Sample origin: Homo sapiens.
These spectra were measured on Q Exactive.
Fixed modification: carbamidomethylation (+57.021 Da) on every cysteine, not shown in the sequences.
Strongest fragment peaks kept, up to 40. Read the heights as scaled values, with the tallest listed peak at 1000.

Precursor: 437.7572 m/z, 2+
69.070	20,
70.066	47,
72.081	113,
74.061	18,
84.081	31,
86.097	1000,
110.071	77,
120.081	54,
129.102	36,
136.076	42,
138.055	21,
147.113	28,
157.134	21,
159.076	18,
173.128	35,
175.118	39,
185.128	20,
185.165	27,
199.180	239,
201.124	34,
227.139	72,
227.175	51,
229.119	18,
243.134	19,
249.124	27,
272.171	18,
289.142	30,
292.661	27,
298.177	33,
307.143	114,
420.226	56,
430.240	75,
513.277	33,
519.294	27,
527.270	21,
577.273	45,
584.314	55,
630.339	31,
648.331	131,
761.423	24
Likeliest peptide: IIEVLCK (near certain, 99%)
Modifications: only the fixed ones; Share of listed intensity explained: 68%; Bond coverage: 6 of 6; From protein: Retinoblastoma-associated protein (RB1, P06400); Residues: 273-279; Precursor neutral mass: 873.500 Da
Interpreted peaks: 72.081 [imm V], 84.081 [imm K-NH3], 86.097 [imm L/I], 129.102 [y1-H2O], 147.113 [y1], 199.180 [a2], 201.124 [internal EV-CO], 227.175 [b2], 229.119 [internal EV], 243.134 [internal IE], 307.143 [y2], 420.226 [y3], 519.294 [y4], 648.331 [y5], 761.423 [y6]